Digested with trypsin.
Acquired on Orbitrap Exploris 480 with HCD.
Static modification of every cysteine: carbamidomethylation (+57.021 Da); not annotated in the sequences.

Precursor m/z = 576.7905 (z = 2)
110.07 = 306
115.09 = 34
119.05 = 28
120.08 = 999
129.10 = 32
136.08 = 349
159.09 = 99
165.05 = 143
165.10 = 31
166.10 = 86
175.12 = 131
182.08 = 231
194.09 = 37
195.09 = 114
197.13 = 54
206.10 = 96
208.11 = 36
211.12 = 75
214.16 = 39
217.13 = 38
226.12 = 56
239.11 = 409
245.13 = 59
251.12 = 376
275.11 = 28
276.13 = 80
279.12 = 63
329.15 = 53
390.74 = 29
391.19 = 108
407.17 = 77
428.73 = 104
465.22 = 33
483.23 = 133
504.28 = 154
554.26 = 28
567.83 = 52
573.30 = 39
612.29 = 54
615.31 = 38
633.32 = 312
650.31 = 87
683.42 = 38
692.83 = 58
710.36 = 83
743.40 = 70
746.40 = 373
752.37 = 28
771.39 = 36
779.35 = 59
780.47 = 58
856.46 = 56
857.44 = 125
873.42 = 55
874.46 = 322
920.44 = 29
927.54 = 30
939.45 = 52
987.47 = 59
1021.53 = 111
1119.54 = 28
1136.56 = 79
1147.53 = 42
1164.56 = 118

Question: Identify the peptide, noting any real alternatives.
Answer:
1) MFQIELSER, probability 99%

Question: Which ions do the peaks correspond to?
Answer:
y1 175.12
y3 391.19
y4 504.28
y5 633.32
y6 746.40
y7 874.46
y8 1021.53
b2 279.12
b3 407.17
y5-H2O 615.31
y7-H2O 856.46
y7-NH3 857.44
y7-H2O++ 428.73
a2 251.12
int. FQ 276.13
immonium F 120.08

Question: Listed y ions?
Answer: y1, y3, y4, y5, y6, y7 and y8.

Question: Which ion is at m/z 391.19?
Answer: At m/z 391.19: y3, corresponding to the last 3 residues (SER), charge 1+.